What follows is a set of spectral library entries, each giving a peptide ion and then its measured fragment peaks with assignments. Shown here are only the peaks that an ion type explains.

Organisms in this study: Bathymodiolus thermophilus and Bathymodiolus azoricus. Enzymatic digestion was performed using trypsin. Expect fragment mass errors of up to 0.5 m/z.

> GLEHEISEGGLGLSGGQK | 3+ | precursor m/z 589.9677
m/z:389.27; int:314; id:y4
m/z:476.36; int:284; id:y5
m/z:545.43; int:75; id:y12++
m/z:552.77; int:182; id:b11-H2O++
m/z:561.96; int:999; id:b11++
m/z:571.44; int:136; id:y6-H2O or y17+++
m/z:572.36; int:185; id:y6-NH3
m/z:573.32; int:62; id:y6-NH3 13C
m/z:581.29; int:131; id:b12-H2O++
m/z:629.49; int:93; id:y7-NH3
m/z:637.85; int:134; id:b13-H2O++
m/z:646.64; int:951; id:y7 or b13++
m/z:681.60; int:134; id:b14-H2O++
m/z:690.44; int:770; id:b14++
m/z:747.46; int:49; id:b16++
m/z:811.39; int:203; id:b17++
m/z:1009.35; int:112; id:b10
Certainty: 99%

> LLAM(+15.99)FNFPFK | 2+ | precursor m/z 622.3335
m/z:199.09; int:69; id:a2
m/z:227.12; int:103; id:b2
m/z:298.25; int:63; id:b3
m/z:391.38; int:435; id:y3
m/z:445.23; int:68; id:b4
m/z:509.36; int:635; id:y8++
m/z:538.39; int:228; id:y4
m/z:565.88; int:227; id:y9++
m/z:652.38; int:166; id:y5
m/z:689.26; int:100; id:b6-NH3
m/z:706.33; int:79; id:b6
m/z:799.36; int:307; id:y6
m/z:800.32; int:55; id:y6 13C
m/z:836.21; int:245; id:b7-NH3
m/z:853.31; int:261; id:b7
m/z:946.38; int:254; id:y7
m/z:1017.41; int:999; id:y8
m/z:1018.58; int:177; id:y8 13C
m/z:1097.38; int:75; id:b9
Certainty: 99%

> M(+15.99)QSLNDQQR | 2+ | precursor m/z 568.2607
m/z:259.18; int:51; id:b2-NH3
m/z:276.19; int:133; id:b2
m/z:303.36; int:98; id:y2
m/z:363.20; int:78; id:b3
m/z:431.41; int:164; id:y3
m/z:458.31; int:76; id:b4-H2O
m/z:528.25; int:40; id:y4-H2O
m/z:546.22; int:134; id:y4
m/z:547.31; int:49; id:y4 13C
m/z:559.74; int:999; id:p-H2O++
m/z:660.34; int:344; id:y5
m/z:661.34; int:60; id:y5 13C
m/z:687.33; int:49; id:b6-H2O
m/z:705.40; int:121; id:b6
m/z:773.43; int:179; id:y6
m/z:774.51; int:41; id:y6 13C
m/z:842.39; int:45; id:y7-H2O
m/z:860.46; int:562; id:y7
m/z:861.52; int:109; id:y7 13C
Certainty: 99%

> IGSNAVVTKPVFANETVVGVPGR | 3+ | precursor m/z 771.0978
m/z:329.27; int:456; id:y3
m/z:428.37; int:207; id:y4
m/z:485.36; int:579; id:y5
m/z:486.40; int:88; id:y5 13C
m/z:542.37; int:61; id:b6
m/z:584.38; int:517; id:y6
m/z:585.43; int:115; id:y6 13C
m/z:683.53; int:90; id:y7
m/z:724.46; int:62; id:b8-H2O
m/z:755.65; int:84; id:b15-H2O++
m/z:784.43; int:104; id:y8
m/z:815.06; int:119; id:b16++
m/z:836.27; int:104; id:y16++
m/z:855.76; int:320; id:b17-H2O++
m/z:864.40; int:205; id:b17++
m/z:870.48; int:82; id:b9
m/z:885.46; int:93; id:y17++
m/z:905.20; int:172; id:b18-H2O++
m/z:914.16; int:549; id:b18++
m/z:942.66; int:290; id:b19++
m/z:983.31; int:287; id:b20-H2O++
m/z:992.21; int:999; id:b20++
Certainty: 99%

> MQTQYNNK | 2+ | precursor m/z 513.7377
m/z:243.11; int:28; id:b2-NH3
m/z:260.13; int:91; id:b2
m/z:361.33; int:26; id:b3
m/z:375.30; int:39; id:y3
m/z:489.26; int:22; id:b4
m/z:504.90; int:999; id:p-H2O++
m/z:538.27; int:47; id:y4
m/z:634.28; int:25; id:b5-H2O
m/z:652.32; int:27; id:b5
m/z:666.31; int:49; id:y5
m/z:667.41; int:16; id:y5 13C
m/z:767.37; int:339; id:y6
m/z:768.48; int:68; id:y6 13C
Certainty: 99%